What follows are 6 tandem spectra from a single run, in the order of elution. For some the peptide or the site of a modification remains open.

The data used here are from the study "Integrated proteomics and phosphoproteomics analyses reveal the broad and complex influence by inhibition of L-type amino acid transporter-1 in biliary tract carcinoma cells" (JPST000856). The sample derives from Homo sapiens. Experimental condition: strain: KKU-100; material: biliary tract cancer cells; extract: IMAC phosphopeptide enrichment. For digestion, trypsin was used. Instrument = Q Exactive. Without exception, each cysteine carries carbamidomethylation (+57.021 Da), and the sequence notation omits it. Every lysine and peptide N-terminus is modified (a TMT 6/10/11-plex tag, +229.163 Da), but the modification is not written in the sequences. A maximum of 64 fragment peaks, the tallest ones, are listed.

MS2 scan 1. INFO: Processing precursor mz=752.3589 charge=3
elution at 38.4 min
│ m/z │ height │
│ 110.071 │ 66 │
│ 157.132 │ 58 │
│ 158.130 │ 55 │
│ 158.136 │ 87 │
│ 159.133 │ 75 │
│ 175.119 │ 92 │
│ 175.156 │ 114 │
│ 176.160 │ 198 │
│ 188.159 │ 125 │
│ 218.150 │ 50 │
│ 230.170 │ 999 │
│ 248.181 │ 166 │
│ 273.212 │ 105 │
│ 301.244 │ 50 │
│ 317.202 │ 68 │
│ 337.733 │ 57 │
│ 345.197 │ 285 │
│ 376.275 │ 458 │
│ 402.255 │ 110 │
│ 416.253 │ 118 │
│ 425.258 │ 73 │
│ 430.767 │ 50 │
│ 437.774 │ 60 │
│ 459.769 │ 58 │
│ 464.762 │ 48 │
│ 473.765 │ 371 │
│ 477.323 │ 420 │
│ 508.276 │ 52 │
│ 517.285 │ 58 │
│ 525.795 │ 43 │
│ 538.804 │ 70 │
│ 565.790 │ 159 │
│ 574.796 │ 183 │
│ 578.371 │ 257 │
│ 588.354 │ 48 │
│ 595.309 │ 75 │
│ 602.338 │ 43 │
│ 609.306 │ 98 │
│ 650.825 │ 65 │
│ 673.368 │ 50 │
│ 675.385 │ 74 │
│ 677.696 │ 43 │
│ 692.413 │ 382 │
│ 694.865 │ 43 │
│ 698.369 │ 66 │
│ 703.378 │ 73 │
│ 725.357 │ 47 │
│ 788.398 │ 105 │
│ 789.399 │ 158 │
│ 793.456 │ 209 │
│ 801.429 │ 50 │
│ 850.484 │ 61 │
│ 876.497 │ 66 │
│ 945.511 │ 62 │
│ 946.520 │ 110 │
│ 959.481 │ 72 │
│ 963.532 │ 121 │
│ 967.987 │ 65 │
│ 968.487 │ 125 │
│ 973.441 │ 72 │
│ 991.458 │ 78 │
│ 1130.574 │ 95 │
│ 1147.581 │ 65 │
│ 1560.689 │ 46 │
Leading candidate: DKEDS[Phospho]DSM[Oxidation]TNTTK
ID confidence: 80%
Lower-ranked matches: DKEDSDS[Phospho]M[Oxidation]TNTTK (prob. 15%)
Fragment assignments, assuming the first:
ion	m/z
tag ion	230.170
y1	376.275
y2	477.323
y4	692.413
b4²⁺	473.765
b1	345.197
y3	578.371
y5	793.456
b6-H3PO4²⁺	565.790
y7-CH4SO	963.532
b3²⁺	416.253
b4	946.520
b7-H3PO4²⁺	609.306
b6-H3PO4	1130.574
y4-NH3	675.385
a1	317.202
y6-CH4SO	876.497
b5-H3PO4²⁺	508.276
b4-H2O²⁺	464.762
internal-KED	602.338

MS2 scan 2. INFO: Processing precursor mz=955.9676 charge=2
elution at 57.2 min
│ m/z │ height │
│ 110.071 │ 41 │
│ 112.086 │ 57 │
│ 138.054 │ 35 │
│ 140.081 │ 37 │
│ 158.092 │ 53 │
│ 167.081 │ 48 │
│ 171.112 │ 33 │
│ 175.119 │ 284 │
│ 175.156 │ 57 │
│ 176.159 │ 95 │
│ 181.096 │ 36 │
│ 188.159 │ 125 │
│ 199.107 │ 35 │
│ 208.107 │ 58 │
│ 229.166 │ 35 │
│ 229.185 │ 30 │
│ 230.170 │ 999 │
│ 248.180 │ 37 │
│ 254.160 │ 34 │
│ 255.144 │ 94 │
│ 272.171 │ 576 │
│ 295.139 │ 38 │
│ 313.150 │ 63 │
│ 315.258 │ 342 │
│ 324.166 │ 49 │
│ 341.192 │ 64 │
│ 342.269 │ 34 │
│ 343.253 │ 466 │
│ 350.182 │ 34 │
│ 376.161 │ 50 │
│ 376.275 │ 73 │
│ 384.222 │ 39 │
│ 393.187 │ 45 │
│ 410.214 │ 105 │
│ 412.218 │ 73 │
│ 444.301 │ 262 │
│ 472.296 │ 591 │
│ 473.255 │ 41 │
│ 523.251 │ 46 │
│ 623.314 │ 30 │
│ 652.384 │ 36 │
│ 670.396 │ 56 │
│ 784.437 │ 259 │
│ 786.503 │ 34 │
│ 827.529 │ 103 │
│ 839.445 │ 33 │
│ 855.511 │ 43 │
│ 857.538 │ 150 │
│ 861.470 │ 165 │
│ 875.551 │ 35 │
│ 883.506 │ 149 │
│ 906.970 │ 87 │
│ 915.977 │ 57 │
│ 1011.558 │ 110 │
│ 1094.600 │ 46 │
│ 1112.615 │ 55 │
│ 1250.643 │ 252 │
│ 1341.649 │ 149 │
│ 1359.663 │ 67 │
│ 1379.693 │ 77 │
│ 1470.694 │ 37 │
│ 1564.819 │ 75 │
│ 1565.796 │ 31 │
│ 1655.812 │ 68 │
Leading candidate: LEPTNVQTVTCS[Phospho]PR
ID confidence: 98%
Lower-ranked matches: none close
Chemical formula: C74[13C]4H133N21[15N]O29PS
Fragment assignments:
ion	m/z
tag ion	230.170
b2	472.296
y2	272.171
b1	343.253
a1	315.258
y1	175.119
a2	444.301
b5	784.437
y12-H3PO4	1341.649
b6	883.506
b7	1011.558
y2-NH3	255.144
precursor-H3PO4²⁺	906.970
internal-PTNV	412.218
y3-H3PO4	341.192
internal-PTN	313.150
imm. R-NH3	112.086
b4	670.396
b8	1112.615
y1-NH3	158.092
b8-H2O	1094.600
a6	855.511
internal-PTN-H2O	295.139
y13-H3PO4	1470.694
b4-H2O	652.384
internal-PT-H2O	181.096
internal-PT	199.107
y2-H2O	254.160
internal-PT-CO	171.112

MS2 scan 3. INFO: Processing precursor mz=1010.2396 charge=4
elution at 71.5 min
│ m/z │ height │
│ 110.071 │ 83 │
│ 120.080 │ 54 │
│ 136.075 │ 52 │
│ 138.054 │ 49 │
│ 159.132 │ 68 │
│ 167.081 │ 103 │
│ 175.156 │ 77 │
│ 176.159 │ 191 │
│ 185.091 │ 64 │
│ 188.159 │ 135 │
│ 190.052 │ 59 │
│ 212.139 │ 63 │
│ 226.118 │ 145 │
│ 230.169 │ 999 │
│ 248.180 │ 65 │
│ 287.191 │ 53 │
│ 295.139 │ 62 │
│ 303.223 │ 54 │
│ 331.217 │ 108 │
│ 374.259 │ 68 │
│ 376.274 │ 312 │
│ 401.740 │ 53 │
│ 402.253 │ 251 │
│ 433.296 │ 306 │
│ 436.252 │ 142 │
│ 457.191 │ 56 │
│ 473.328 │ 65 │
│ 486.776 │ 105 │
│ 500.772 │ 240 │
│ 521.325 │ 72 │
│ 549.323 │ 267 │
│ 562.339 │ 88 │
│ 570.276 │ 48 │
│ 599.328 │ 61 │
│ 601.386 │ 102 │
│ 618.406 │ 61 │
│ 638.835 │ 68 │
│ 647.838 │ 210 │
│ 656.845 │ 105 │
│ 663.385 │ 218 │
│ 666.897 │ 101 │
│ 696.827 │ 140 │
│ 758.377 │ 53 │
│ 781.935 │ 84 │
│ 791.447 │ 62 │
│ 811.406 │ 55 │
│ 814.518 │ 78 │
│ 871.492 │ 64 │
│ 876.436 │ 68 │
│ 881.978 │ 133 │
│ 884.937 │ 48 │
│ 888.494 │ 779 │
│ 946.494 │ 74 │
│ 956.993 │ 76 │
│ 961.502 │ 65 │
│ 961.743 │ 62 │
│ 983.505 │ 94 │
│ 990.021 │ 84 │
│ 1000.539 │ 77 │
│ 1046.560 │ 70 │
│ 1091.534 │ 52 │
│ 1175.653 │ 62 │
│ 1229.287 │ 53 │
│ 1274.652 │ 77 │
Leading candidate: TAFPRS[Phospho]EPQS[Phospho]PTEELSEAETESKPQTEGK
ID confidence: 95%
Lower-ranked matches: none close
Chemical formula: C158[13C]12H274N39[15N]3O66P2
Fragment assignments:
ion	m/z
tag ion	230.169
y6	888.494
y1	376.274
y2	433.296
b3	549.323
b2	402.253
b7-H3PO4²⁺	500.772
y4	663.385
internal-PQ	226.118
b6-H3PO4²⁺	436.252
b10-H3PO4²⁺	696.827
y12²⁺	881.978
b1	331.217
y8²⁺	666.897
y3	562.339
y10²⁺	781.935
y14²⁺	990.021
b7-H3PO4	1000.539
y19²⁺	1274.652
y13²⁺	946.494
a3	521.325
y15²⁺	1046.560
a2	374.259
b6-H3PO4	871.492
y5	791.447
internal-PTEE	457.191
a1	303.223
imm. F	120.080
b5²⁺	401.740
internal-PTEEL	570.276

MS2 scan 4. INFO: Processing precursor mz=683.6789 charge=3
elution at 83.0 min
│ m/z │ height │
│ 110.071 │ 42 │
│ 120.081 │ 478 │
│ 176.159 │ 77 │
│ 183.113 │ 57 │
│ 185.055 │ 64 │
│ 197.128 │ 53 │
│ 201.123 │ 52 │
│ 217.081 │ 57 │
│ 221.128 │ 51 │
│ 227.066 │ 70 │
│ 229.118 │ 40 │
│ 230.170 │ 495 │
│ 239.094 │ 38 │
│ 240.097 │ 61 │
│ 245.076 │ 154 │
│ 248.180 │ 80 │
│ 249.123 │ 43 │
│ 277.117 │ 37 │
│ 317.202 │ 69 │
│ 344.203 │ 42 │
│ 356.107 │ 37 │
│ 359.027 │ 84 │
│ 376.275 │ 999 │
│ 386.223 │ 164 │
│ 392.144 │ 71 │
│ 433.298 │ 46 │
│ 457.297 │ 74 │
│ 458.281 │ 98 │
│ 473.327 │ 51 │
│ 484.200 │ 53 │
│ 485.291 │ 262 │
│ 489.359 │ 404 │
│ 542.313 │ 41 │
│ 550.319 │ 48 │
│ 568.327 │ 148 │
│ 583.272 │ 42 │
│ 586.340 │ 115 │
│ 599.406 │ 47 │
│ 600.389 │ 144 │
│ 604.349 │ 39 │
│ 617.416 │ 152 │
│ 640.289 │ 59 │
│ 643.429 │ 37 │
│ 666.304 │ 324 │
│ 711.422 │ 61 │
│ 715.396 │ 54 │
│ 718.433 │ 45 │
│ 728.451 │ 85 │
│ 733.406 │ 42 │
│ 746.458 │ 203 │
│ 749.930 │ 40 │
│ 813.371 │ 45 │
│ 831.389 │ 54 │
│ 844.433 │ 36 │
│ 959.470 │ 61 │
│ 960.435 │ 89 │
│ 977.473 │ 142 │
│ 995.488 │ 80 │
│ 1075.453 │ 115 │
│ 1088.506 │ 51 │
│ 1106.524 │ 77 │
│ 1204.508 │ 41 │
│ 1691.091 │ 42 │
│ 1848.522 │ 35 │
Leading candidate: SS[Phospho]VTFEDEVEQIK
ID confidence: 98%
Lower-ranked matches: none close
Chemical formula: C81[13C]8H144N17[15N]2O33P | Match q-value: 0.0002
Fragment assignments:
ion	m/z
y1	376.275
tag ion	230.170
imm. F	120.081
y2	489.359
b4-H2O	666.304
b3-H3PO4	485.291
y4	746.458
b2-H3PO4	386.223
internal-ED	245.076
y3	617.416
y3-NH3	600.389
b7-H3PO4	977.473
b7	1075.453
b4-H3PO4	586.340
b6	960.435
y4-H2O	728.451
b8-H3PO4	1106.524
internal-FED	392.144
internal-ED-H2O	227.066
b1	317.202
internal-ED-CO	217.081
internal-VT-H2O	183.113
b5	831.389
b2	484.200
internal-VT	201.123
internal-TF-CO	221.128
y3-H2O	599.406
b5-H2O	813.371
internal-TF	249.123
b5-H3PO4	733.406
b3	583.272
b8	1204.508
internal-EV	229.118
internal-FE	277.117

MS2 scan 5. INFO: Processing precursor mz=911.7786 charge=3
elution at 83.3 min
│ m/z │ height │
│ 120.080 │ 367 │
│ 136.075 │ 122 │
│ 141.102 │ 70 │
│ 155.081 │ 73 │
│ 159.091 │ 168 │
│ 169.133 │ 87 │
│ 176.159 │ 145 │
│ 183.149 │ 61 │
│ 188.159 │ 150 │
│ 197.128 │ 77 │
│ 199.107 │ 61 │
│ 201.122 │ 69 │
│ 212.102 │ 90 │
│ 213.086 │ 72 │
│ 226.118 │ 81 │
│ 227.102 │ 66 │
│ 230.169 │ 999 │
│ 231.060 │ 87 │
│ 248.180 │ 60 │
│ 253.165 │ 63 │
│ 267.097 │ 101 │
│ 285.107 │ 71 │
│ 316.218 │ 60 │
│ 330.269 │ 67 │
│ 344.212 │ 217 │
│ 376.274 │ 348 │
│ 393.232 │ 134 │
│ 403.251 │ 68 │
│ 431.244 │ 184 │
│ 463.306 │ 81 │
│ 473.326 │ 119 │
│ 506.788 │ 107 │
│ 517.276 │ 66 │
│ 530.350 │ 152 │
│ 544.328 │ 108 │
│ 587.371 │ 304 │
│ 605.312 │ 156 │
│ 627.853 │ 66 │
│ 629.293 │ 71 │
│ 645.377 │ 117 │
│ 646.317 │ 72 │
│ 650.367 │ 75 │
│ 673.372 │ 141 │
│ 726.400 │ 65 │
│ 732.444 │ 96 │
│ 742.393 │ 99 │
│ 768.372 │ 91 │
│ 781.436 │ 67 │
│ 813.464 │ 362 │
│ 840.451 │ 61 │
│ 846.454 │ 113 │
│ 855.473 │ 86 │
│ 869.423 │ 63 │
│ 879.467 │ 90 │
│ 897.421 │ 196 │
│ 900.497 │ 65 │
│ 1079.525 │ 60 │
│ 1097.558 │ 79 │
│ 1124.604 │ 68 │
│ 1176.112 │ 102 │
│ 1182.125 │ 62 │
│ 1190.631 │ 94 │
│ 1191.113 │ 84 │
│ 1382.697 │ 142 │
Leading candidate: NSLES[Phospho]IS[Phospho]SIDRELSPEGPGK
ID confidence: 40%
Lower-ranked matches: NSLES[Phospho]ISS[Phospho]IDRELSPEGPGK (prob. 35%); NSLES[Phospho]ISSIDRELS[Phospho]PEGPGK (prob. 10%); NSLESIS[Phospho]S[Phospho]IDRELSPEGPGK (prob. 5%)
Fragment assignments, assuming the first:
ion	m/z
tag ion	230.169
y6	813.464
y1	376.274
y4	587.371
b1	344.212
b2	431.244
y3	530.350
b4	673.372
a4	645.377
b3	544.328
b5-H3PO4	742.393
internal-GPG	212.102
b6-H3PO4	855.473
a2	403.251
y9-H2O	1124.604
y7	900.497
a1	316.218

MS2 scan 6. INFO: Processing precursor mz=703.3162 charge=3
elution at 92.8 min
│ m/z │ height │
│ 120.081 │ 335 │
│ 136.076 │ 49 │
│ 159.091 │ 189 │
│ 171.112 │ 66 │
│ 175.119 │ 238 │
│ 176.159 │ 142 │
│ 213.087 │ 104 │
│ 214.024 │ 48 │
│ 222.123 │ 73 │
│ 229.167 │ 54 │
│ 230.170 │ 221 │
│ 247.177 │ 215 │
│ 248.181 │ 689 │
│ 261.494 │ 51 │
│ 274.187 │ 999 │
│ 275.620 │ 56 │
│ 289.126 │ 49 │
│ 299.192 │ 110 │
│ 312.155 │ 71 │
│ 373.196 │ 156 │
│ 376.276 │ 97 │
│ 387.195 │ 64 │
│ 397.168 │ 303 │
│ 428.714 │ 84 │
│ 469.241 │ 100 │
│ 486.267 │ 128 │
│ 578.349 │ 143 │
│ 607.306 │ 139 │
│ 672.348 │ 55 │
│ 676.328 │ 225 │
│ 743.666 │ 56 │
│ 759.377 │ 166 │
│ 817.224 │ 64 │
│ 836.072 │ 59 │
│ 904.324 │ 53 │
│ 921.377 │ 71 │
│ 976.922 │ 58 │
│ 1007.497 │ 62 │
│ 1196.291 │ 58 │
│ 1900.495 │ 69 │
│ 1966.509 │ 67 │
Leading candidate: S[Phospho]PLS[Phospho]PTETFSWPDVR
ID confidence: 98%
Lower-ranked matches: none close
Chemical formula: C86[13C]4H137N20[15N]O33P2 | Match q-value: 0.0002
Fragment assignments:
ion	m/z
y2	274.187
imm. F	120.081
b1	397.168
y1	175.119
b4-H3PO4	676.328
tag ion	230.170
imm. W	159.091
y6	759.377
b3	607.306
y4	486.267
internal-PD	213.087
y4-NH3	469.241
internal-PDV	312.155
y8	1007.497
y5	672.348